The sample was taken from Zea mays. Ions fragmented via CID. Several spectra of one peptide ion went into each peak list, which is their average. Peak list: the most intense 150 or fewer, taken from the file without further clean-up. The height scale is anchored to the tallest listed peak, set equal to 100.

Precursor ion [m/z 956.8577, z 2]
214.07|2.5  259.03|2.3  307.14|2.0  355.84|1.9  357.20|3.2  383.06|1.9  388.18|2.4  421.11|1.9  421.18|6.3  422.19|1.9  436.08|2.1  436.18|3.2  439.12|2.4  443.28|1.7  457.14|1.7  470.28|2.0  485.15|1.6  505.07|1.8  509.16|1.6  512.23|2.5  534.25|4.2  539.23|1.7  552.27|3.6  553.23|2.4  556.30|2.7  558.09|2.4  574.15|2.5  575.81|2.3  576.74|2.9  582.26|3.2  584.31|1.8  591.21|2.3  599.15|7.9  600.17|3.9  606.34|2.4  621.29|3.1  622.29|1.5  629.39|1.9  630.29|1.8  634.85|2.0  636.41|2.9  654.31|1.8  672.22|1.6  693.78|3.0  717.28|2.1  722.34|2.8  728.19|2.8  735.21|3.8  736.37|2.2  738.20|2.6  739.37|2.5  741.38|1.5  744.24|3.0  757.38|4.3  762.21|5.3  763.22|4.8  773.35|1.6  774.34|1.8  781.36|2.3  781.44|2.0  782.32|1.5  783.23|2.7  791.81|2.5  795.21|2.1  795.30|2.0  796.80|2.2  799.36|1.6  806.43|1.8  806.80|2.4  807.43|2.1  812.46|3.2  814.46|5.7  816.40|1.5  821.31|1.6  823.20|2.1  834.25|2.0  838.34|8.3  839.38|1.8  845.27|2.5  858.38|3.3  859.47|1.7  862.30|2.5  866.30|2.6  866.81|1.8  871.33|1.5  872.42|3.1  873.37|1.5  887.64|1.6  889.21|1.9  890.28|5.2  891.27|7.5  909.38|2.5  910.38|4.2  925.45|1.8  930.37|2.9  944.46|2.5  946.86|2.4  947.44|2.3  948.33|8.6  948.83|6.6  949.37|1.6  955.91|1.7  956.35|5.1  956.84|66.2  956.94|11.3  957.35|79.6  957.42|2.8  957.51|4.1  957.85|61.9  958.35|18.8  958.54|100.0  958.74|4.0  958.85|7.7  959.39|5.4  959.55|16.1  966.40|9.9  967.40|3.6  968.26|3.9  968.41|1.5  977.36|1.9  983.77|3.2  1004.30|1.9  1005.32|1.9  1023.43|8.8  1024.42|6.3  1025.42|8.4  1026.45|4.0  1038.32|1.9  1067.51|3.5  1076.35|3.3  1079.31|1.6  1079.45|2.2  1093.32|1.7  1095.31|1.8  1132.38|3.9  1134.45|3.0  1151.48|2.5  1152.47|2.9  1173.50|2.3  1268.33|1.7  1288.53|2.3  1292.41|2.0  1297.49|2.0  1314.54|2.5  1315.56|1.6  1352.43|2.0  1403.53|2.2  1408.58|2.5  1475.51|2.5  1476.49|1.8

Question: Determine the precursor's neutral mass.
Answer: That works out to 1911.701 Da: (m/z − 1.00728) × 2.

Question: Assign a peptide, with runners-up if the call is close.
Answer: YC(cam)DC(cam)YQGGAGC(cam)SINC(cam)K
Match confidence: very strong, 99%

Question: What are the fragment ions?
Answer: 957.35 (p++ 13C) | 956.84 (p++) | 957.85 (p++ 13C2) | 958.35 (p++ 13C3) | 966.40 (y(9)) | 1023.43 (y(10)) | 948.33 (p-NH3++) | 838.34 (y(7)) | 599.15 (b(4)) | 948.83 (p-NH3++ 13C) | 1024.42 (y(10) 13C) | 421.18 (y(3)) | 762.21 (b(5)) | 890.28 (b(6)) | 763.22 (b(5) 13C) | 534.25 (y(4)) | 1132.38 (b(10)) | 967.40 (y(9) 13C) | 621.29 (y(5)) | 1134.45 (y(11)-NH3) | 1152.47 (y(11) 13C) | 866.30 (y(15)-H2O++) | 1314.54 (y(12)) | 512.23 (y(10)++) | 909.38 (y(8)) | 1151.48 (y(11)) | 1475.51 (b(13)-NH3) | 439.12 (b(3)) | 795.30 (y(14)++) | 307.14 (y(2)) | 1292.41 (b(11)) | 1297.49 (y(12)-NH3) | 422.19 (y(3) 13C) | 1004.30 (b(8)) | 421.11 (b(3)-H2O) | 1005.32 (b(8) 13C) | 1476.49 (b(13)-NH3 13C) | 866.81 (y(15)-H2O++ 13C) | 821.31 (y(7)-NH3) | 1315.56 (y(12) 13C) | 949.37 (y(9)-NH3) | 622.29 (y(5) 13C) | 968.41 (y(9) 13C2)

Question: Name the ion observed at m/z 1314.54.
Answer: m/z 1314.54 is due to y(12), that is, the last 12 residues (YQGGAGCSINCK), charge 1+.